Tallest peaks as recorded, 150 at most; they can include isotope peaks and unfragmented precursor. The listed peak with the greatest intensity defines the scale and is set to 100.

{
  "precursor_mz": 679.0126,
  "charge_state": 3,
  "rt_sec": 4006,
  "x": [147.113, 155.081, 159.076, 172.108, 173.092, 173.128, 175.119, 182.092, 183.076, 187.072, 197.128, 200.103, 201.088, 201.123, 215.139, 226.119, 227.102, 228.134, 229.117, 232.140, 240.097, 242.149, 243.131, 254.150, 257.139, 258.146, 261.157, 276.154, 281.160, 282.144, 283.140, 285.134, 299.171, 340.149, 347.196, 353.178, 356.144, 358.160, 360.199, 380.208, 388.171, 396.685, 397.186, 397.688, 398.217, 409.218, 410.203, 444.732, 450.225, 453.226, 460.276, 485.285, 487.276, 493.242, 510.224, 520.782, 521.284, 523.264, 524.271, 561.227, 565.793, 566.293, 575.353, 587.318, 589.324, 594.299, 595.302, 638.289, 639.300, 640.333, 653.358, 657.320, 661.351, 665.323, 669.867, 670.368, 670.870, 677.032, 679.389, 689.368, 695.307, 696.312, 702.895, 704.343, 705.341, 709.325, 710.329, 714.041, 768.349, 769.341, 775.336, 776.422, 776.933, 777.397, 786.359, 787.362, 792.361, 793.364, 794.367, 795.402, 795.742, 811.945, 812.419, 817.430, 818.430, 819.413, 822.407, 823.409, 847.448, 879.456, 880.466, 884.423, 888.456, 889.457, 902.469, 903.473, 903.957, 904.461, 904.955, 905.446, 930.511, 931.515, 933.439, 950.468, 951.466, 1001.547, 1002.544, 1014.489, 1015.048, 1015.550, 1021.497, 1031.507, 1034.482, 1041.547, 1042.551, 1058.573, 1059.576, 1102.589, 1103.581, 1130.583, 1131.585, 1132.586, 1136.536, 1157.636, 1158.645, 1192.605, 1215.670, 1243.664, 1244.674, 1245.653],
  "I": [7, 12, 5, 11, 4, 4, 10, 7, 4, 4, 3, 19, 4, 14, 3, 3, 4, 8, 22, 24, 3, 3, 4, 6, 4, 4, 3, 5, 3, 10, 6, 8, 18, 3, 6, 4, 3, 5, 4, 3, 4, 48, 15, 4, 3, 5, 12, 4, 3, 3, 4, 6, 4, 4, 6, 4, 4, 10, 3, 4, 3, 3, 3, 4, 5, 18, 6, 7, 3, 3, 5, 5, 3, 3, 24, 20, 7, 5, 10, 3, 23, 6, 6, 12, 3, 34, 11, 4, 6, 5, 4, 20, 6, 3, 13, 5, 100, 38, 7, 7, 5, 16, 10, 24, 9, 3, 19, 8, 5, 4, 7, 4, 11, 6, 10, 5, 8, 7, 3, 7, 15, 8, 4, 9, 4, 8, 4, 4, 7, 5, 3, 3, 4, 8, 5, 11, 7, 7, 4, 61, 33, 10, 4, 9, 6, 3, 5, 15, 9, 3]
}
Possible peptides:
- VEFLRNELEIPGQYDGR	99%
PTMs: none; Molecular formula: C90H139N25O29; Calculated mass: 2034.0171 Da; Share of listed intensity explained: 42%; Bonds covered: 11 of 16; Protein: DNA-dependent protein kinase catalytic subunit (PRKDC, P78527); Location: 3692-3708; Taxon: Homo sapiens; Measured neutral mass: 2034.016 Da
Labelled peaks: 175.119: y(1) | 232.140: y(2) | 510.224: y(4) | 638.289: y(5) | 695.307: y(6) | 792.361: y(7) | 396.685: y(7)++ | 905.446: y(8) | 453.226: y(8)++ | 1034.482: y(9) | 903.957: y(15)++ | 229.117: b(2) | 380.208: b(6)++ | 888.456: b(7) | 444.732: b(7)++ | 1001.547: b(8) | 1130.583: b(9) | 565.793: b(9)++ | 1243.664: b(10) | 775.336: y(7)-NH3 | 388.171: y(7)-NH3++ | 201.123: a(2) | 1102.589: a(9) | 1215.670: a(10) | 283.140: internal-PGQ | 561.227: internal-PGQYD | 397.186: y(7)++ M+1 | 397.688: y(7)++ M+2 | 566.293: b(9)++ M+1 | 696.312: y(6) M+1 | 793.364: y(7) M+1 | 794.367: y(7) M+2 | 889.457: b(7) M+1 | 904.461: y(15)++ M+1 | 904.955: y(15)++ M+2 | 1002.544: b(8) M+1 | 1131.585: b(9) M+1 | 1132.586: b(9) M+2 | 1244.674: b(10) M+1
Looks chimeric with: QAVQILDELAEK, 2+, precursor 678.87. Ions: 147.113: y(1) | 200.103: b(2) | 276.154: y(2) | 299.171: b(3) | 460.276: y(4) | 704.343: y(6) | 817.430: y(7) | 930.511: y(8) | 1058.573: y(9) | 1157.636: y(10)

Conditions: The sample under study is from Homo sapiens. The sample: strain: HEK293; material: cell lysate; extract: GFP-Trap affinity pull-down. Digestion enzyme: trypsin. The mass spectrometer used was Q Exactive HF-X, with HCD as the fragmentation method.